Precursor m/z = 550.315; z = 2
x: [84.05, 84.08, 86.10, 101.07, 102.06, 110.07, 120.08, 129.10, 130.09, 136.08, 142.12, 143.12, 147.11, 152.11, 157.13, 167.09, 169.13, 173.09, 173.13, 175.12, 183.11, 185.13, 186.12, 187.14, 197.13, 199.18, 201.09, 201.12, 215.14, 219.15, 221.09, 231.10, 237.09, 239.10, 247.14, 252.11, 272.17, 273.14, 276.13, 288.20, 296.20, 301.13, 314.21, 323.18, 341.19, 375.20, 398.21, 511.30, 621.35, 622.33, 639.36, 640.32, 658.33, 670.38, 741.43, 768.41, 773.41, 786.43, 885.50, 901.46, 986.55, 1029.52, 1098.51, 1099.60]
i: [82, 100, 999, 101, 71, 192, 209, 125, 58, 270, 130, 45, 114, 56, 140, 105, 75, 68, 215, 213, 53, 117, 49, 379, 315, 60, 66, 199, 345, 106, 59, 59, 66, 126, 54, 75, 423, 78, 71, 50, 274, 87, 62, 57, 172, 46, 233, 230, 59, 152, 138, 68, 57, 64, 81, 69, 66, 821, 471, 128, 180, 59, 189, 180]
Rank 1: LTVFQLGH[Carbamidomethyl]K
Certainty: 0.90
Other contenders: nothing close
Modifications: carbamidomethylation on H8 | Chemical formula: C51H82N14O13 | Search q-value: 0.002 | Species: Sordaria macrospora | Observed mass: 1098.615 Da
Fragment ions:
147.11 y1
341.19 y2
398.21 y3
511.30 y4
639.36 y5
786.43 y6
885.50 y7
986.55 y8
215.14 b2
314.21 b3
129.10 y1-H2O
130.09 y1-NH3
323.18 y2-H2O
622.33 y5-NH3
197.13 b2-H2O
296.20 b3-H2O
741.43 b7-H2O
187.14 a2
173.13 internal-TV-CO
183.11 internal-TV-H2O
201.12 internal-TV
219.15 internal-VF-CO
247.14 internal-VF
252.11 internal-GH[Carbamidomethyl]
276.13 internal-FQ
375.20 internal-VFQ
84.05 imm. Q-NH3
84.08 imm. K-NH3
86.10 imm. L/I
101.07 imm. Q
110.07 imm. H
120.08 imm. F

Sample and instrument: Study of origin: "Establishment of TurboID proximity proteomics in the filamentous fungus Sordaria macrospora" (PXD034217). The analysed material came from Sordaria macrospora. The study establishes TurboID-based proximity labeling (BioID) in the filamentous fungus Sordaria macrospora, using the STRIPAK complex interactor SCI1 as bait. Four biological replicates of a deletion strain complemented with SCI1-TurboID and four of a control strain expressing free TurboID were biotin-boosted, and biotinylated proteins were affinity-enriched and quantified label-free. Conditions of this sample: material: mycelium; medium: Sordaria Westergaard's medium with 50 nM biotin and 40 mg/L arginine; time: 4 days growth; treatment: biotin boost 10 µM, 30 min; extract: biotin affinity purification (Strep-Tactin). The peptides result from digestion with trypsin. Instrument = Q Exactive HF. The peak lists were processed by MaxQuant, which moves fragments of known charge to their 1+ m/z.